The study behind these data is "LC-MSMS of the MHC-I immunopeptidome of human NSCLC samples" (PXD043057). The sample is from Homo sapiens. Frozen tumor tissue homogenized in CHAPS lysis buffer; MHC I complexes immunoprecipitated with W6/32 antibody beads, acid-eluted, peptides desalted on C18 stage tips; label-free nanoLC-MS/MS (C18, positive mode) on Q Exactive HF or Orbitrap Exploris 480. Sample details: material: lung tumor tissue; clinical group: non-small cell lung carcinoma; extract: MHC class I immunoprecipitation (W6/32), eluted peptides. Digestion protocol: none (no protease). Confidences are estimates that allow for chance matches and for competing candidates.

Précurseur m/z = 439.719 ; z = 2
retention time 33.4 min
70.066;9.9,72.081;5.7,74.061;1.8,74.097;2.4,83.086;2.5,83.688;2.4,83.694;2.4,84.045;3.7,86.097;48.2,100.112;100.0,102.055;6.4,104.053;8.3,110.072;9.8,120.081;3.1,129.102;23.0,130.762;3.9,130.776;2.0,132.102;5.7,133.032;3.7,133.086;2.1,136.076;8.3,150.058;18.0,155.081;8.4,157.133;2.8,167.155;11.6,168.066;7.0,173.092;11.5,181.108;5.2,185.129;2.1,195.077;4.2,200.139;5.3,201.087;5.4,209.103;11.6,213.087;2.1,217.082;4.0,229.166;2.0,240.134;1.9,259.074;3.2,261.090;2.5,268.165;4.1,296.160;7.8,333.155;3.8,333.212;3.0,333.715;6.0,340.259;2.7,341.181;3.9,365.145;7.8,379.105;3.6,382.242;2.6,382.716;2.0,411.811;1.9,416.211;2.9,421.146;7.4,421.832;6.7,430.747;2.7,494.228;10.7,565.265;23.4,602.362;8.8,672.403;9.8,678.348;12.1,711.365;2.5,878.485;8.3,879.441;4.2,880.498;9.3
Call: EALAKSEM [almost certain]
Modified residues: none | Chemical formula: C36H63N9O14S | Explained intensity: 31% | Bond coverage: 4 of 7 | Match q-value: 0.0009 | Source protein: Hepatocyte growth factor receptor (MET, P08581) | Location: 28-35 | Taxon: Homo sapiens | Residues the ladder does not order: E1-A2, K5-E7
Peak labels: E-H2O immonium = 84.045; L/I immonium = 86.097; a1 = 102.055; M immonium = 104.053; y1 = 150.058; a2 = 173.092; b2 = 201.087; y2-H2O = 261.090; b3-H2O = 296.160; internal AKSE = 416.211; y4 = 494.228; y5 = 565.265; y6 = 678.348; b7-H2O = 711.365